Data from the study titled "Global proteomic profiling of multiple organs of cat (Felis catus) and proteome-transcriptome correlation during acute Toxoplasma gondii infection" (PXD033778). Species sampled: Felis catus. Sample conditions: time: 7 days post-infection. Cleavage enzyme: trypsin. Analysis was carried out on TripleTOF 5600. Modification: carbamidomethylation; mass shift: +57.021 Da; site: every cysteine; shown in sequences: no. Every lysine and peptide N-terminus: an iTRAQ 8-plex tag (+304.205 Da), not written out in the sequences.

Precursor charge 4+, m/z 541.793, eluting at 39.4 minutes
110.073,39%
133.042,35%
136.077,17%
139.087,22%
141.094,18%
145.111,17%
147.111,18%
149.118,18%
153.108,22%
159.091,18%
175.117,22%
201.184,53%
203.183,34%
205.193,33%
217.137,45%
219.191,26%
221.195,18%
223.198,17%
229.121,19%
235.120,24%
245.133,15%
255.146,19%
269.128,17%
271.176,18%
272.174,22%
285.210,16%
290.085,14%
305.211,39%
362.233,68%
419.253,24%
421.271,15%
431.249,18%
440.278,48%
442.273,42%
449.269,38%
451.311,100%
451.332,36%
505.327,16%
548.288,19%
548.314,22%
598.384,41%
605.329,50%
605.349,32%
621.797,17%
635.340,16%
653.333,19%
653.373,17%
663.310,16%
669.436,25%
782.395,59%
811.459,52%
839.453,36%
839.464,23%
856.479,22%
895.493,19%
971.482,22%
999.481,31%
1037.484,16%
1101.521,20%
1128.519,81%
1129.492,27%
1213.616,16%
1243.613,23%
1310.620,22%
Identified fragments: 451.311 -> y(1), 895.493 -> y(4), 635.340 -> b(9)^2, 110.073 -> imm. H, 159.091 -> imm. W, 305.211 -> tag ion
ID: ELAHMQALAEEWK (confidence 45%) or other (confidence 55%)
Neutral mass: 2163.143 Da